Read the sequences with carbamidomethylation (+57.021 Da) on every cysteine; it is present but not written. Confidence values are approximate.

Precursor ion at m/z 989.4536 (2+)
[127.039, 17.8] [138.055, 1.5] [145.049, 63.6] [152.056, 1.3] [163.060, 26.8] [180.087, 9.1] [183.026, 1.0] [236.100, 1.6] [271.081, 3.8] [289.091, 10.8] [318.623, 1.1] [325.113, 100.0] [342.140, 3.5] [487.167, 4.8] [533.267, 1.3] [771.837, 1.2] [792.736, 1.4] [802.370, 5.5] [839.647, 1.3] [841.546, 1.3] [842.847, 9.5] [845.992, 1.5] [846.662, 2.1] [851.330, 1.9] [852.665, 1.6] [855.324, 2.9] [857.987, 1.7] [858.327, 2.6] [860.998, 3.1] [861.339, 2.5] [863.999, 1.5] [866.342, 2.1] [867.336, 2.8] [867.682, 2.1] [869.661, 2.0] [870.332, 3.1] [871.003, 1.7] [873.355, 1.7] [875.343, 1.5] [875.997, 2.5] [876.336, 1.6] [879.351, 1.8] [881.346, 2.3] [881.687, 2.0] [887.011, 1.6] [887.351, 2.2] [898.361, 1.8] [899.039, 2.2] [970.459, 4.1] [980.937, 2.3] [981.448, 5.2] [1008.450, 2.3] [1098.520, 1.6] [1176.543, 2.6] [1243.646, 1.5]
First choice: GAGVNSEHQGAPAPGDSNQGK, uncertain, 60%
Matched peaks: {"533.267": "y5", "802.370": "y8", "970.459": "y10", "1098.520": "y12", "1008.450": "b11", "1176.543": "b13", "980.937": "prec-NH3^2", "981.448": "prec-NH3^2 isotope"}

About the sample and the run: Sample from Mus musculus. Experimental condition: strain: Min6; material: pancreatic beta cell line cells; treatment: anti-Flag pull-down; extract: Flag immunoprecipitation eluate. The protein sample was treated with trypsin for digestion. The spectra come from Orbitrap Fusion Lumos, and fragmentation was by HCD.